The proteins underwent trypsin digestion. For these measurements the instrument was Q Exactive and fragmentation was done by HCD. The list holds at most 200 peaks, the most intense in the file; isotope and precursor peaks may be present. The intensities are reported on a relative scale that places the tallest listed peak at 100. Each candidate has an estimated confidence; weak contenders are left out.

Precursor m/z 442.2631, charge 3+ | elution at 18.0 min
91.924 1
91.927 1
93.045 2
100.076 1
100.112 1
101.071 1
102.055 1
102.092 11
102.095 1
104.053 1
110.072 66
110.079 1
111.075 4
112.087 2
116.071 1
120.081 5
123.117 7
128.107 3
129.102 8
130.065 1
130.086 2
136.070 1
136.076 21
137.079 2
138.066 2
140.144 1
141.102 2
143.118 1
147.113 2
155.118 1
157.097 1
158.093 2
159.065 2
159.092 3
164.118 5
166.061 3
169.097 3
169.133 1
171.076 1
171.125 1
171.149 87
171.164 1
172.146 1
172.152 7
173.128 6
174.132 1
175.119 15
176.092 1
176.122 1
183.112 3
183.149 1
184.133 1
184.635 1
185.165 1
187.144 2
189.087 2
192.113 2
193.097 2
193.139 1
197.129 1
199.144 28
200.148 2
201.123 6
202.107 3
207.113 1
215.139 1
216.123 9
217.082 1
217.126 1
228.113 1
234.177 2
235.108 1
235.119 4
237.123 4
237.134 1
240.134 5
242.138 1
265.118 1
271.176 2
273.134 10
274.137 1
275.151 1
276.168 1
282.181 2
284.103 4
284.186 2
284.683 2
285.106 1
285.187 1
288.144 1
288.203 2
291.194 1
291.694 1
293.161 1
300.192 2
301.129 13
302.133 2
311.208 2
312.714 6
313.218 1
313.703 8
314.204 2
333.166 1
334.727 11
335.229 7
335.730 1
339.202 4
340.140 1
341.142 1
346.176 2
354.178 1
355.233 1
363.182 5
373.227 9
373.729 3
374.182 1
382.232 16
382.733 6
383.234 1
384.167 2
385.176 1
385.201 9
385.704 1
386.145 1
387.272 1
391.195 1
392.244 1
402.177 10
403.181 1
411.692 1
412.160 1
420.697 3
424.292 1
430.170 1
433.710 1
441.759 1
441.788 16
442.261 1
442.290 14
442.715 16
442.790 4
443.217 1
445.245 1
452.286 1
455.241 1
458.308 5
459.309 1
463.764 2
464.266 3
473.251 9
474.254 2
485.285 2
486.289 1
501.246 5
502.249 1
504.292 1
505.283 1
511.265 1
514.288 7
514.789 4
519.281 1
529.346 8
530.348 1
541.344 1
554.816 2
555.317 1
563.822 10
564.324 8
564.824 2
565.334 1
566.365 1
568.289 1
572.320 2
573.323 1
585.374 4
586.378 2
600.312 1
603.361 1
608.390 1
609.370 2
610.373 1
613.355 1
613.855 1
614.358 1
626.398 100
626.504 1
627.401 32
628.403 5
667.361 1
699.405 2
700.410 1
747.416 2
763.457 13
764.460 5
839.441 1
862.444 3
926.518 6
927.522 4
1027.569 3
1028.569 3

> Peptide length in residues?
Number of residues: 12.

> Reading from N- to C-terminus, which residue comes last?
Arginine (R)

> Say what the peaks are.
175.119 (y(1)) | 288.203 (y(2)) | 387.272 (y(3)) | 458.308 (y(4)) | 529.346 (y(5)) | 626.398 (y(6)) | 313.703 (y(6)^2) | 763.457 (y(7)) | 382.232 (y(7)^2) | 926.518 (y(8)) | 463.764 (y(8)^2) | 1027.569 (y(9)) | 514.288 (y(9)^2) | 563.822 (y(10)^2) | 613.355 (y(11)^2) | 199.144 (b(2)) | 158.093 (y(1)-17) | 271.176 (y(2)-17) | 609.370 (y(6)-17) | 505.283 (y(9)-18^2) | 554.816 (y(10)-18^2) | 171.149 (a(2)) | 442.261 (precursor^3) | 141.102 (int PA-28) | 169.097 (int PA) | 173.128 (int VT-28) | 183.112 (int VT-18) | 201.123 (int VT) | 235.119 (int HP) | 237.123 (int TY-28) | 240.134 (int PAA) | 265.118 (int TY) | 273.134 (int YH-28) | 282.181 (int VVT-18) | 300.192 (int VVT) | 301.129 (int YH) | 339.202 (int PAAV) | 355.233 (int AAVL) | 384.167 (int TYH-18) | 402.177 (int TYH) | 452.286 (int PAAVL) | 501.246 (int VTYH) | 110.072 (imm H) | 112.087 (imm R-17) | 136.076 (imm Y) | 111.075 (imm H isotope) | 137.079 (imm Y isotope) | 172.152 (a(2) isotope) | 174.132 (int VT-28 isotope) | 176.122 (y(1) isotope) | 200.148 (b(2) isotope) | 274.137 (int YH-28 isotope) | 302.133 (int YH isotope) | 314.204 (y(6)^2 isotope) | 382.733 (y(7)^2 isotope) | 383.234 (y(7)^2 2nd isotope) | 403.181 (int TYH isotope) | 459.309 (y(4) isotope) | 502.249 (int VTYH isotope) | 514.789 (y(9)^2 isotope) | 530.348 (y(5) isotope) | 555.317 (y(10)-18^2 isotope) | 564.324 (y(10)^2 isotope) | 564.824 (y(10)^2 2nd isotope) | 610.373 (y(6)-17 isotope) | 613.855 (y(11)^2 isotope) | 614.358 (y(11)^2 2nd isotope) | 627.401 (y(6) isotope) | 628.403 (y(6) 2nd isotope) | 764.460 (y(7) isotope) | 927.522 (y(8) isotope) | 1028.569 (y(9) isotope)

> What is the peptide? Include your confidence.
VVVTYHPAAVLR (0.99)

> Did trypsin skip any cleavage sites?
Count: 0.

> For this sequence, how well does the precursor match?
The calculated m/z comes out at 442.2627, for an error of +0.9 ppm.

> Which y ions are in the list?
y1, y2, y3, y4, y5, y6, y7, y8, y9, y10 and y11.